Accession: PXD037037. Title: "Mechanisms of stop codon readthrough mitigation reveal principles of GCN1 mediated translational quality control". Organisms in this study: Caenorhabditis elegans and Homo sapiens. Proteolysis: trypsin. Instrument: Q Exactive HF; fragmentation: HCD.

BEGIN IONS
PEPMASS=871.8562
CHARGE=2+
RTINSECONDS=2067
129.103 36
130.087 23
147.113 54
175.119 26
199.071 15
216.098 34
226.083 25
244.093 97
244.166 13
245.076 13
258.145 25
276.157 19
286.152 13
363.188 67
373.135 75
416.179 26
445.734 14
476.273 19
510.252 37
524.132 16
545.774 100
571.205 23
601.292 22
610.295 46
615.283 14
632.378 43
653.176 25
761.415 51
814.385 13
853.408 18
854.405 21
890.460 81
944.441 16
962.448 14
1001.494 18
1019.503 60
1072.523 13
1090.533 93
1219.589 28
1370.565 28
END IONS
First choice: NEEC[+47.9847]EAEEERLSEK - probable
Modified residues: trioxidation on C4 | Molecular formula: C66H107N19O34S | Error: +1.7 ppm | Share of listed intensity explained: 85%
Matched peaks: 129.10: y1-H2O+, 130.09: y1-NH3+, 147.11: y1+, 216.10: a2+, 226.08: b2-H2O+, 244.09: b2+, 258.15: y2-H2O+, 276.16: y2+, 286.15: int ER, 363.19: y3+, 373.14: b3+, 445.73: y7++, 476.27: y4+, 510.25: y8++, 524.13: b4+, 545.77: y9++, 601.29: y10-H2O++, 610.30: y10++, 632.38: y5+, 653.18: b5+, 761.42: y6+, 890.46: y7+, 1001.49: y8-H2O+, 1019.50: y8+, 1072.52: y9-H2O+, 1090.53: y9+, 1219.59: y10+, 1370.57: y11+